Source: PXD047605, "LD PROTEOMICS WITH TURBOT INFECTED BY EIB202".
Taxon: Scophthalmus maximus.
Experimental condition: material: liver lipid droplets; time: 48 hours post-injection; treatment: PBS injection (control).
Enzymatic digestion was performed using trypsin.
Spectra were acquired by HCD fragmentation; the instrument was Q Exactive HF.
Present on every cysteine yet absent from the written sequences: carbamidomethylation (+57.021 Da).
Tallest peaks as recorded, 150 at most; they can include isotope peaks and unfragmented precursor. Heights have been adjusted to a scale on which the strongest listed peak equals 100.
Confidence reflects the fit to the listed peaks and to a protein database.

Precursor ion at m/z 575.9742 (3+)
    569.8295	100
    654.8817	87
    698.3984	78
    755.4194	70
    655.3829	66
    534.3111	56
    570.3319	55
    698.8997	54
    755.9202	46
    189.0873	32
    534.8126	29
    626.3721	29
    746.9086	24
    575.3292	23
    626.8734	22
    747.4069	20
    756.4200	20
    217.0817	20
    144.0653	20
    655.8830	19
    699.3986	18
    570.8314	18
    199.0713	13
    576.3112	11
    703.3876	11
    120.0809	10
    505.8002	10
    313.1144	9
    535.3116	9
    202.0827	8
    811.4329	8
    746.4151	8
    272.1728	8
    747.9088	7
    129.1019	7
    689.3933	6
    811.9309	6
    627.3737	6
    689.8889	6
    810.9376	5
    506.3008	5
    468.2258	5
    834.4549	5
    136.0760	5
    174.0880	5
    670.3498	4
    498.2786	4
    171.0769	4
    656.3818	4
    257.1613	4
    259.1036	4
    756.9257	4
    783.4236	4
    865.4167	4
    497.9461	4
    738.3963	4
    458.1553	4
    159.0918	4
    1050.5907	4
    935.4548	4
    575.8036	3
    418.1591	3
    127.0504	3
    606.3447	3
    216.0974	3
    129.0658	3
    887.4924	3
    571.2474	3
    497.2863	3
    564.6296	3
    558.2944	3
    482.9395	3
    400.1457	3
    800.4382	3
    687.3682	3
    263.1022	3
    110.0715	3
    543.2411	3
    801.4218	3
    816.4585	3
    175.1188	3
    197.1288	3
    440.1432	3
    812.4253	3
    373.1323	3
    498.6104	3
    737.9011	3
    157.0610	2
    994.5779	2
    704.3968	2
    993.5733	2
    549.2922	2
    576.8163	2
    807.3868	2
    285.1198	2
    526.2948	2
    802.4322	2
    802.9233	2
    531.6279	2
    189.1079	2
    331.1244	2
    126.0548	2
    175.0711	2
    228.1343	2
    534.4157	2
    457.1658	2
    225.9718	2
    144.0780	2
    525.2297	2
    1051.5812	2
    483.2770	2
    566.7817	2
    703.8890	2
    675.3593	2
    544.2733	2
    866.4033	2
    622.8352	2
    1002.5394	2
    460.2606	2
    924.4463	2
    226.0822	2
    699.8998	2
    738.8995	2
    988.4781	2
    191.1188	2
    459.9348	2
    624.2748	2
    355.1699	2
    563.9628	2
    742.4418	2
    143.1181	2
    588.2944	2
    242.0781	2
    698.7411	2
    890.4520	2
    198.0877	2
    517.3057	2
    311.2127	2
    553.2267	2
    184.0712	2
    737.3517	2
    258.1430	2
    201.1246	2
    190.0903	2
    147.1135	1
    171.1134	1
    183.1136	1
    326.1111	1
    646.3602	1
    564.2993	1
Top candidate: DTNSGLAGPLLVCRPR
Posterior probability: 99%
Mods: only the fixed ones
Calculated mass: 1724.8992 Da
Precursor error: +0.9 ppm
Matched intensity: 77%
Backbone bonds with an ion: 10 of 15
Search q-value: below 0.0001
Order taken from the database: D1-T2, P9-L11, V12-R14
Fragment annotation: 129.07 is internal AG, 143.12 is internal GL-28, 171.11 is internal GL, 174.09 is internal NS-28, 175.12 is y(1), 184.07 is internal NS-18, 189.09 is a(2), 190.09 is a(2) isotope, 198.09 is internal TN-18, 199.07 is b(2)-18, 202.08 is internal NS, 216.10 is internal TN, 217.08 is b(2), 258.14 is internal SGL, 259.10 is internal NSG, 272.17 is y(2), 313.11 is b(3)-18, 331.12 is b(3), 400.15 is b(4)-18, 418.16 is b(4), 457.17 is b(5)-18, 458.16 is b(5)-17, 497.29 is y(8)-17^2, 505.80 is y(8)^2, 506.30 is y(8)^2 isotope, 534.31 is y(9)^2, 534.81 is y(9)^2 isotope, 535.31 is y(9)^2 2nd isotope, 569.83 is y(10)^2, 570.33 is y(10)^2 isotope, 570.83 is y(10)^2 2nd isotope, 626.37 is y(11)^2, 626.87 is y(11)^2 isotope, 627.37 is y(11)^2 2nd isotope, 654.88 is y(12)^2, 655.38 is y(12)^2 isotope, 655.88 is y(12)^2 2nd isotope, 656.38 is y(12)^2 3rd isotope, 670.35 is y(5)-17, 687.37 is y(5), 689.39 is y(13)-18^2, 689.89 is y(13)-18^2 isotope, 698.40 is y(13)^2, 698.90 is y(13)^2 isotope, 699.40 is y(13)^2 2nd isotope, 699.90 is y(13)^2 3rd isotope, 746.42 is y(14)-18^2, 746.91 is y(14)-17^2, 747.41 is y(14)-17^2 isotope, 747.91 is y(14)-17^2 2nd isotope, 755.42 is y(14)^2, 755.92 is y(14)^2 isotope, 756.42 is y(14)^2 2nd isotope, 756.93 is y(14)^2 3rd isotope, 783.42 is y(6)-17, 993.57 is y(8)-17, 994.58 is y(8)-17 isotope, 1050.59 is y(9)-17